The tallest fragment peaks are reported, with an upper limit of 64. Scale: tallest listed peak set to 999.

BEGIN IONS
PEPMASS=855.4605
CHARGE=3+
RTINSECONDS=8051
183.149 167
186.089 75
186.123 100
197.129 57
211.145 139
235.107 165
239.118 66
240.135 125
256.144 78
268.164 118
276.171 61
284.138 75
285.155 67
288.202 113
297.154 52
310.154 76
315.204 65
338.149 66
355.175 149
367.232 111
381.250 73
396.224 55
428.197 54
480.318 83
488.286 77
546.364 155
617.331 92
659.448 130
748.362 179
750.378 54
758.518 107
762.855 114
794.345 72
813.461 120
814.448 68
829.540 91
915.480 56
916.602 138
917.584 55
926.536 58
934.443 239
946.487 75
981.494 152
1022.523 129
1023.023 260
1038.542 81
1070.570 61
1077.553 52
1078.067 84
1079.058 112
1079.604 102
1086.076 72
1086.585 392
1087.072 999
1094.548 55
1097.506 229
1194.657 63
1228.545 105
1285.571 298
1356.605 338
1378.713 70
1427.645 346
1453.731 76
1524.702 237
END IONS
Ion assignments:
y4	546.364
y5	659.448
y6	758.518
y7	829.540
y10	1194.657
y13	1453.731
b2	211.145
b4	381.250
b5	480.318
b8	813.461
b9	926.536
y12-H2O	1378.713
a2	183.149
Match: IPVAVFEGINAGDSDYSAVITK(cam)LK
Chance of being right: 30%
Other possibilities: IPVAVFEGINAGDSDYSAVITKLK(cam), probability 5%
Measured neutral mass: 2563.360 Da

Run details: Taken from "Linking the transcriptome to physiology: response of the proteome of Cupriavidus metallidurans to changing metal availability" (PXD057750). Biological source: Cupriavidus metallidurans CH34. Sample conditions: medium: Tris-buffered mineral salt medium with sodium gluconate. The sample was digested using trypsin. MS/MS on Orbitrap Exploris 480, fragmentation by HCD.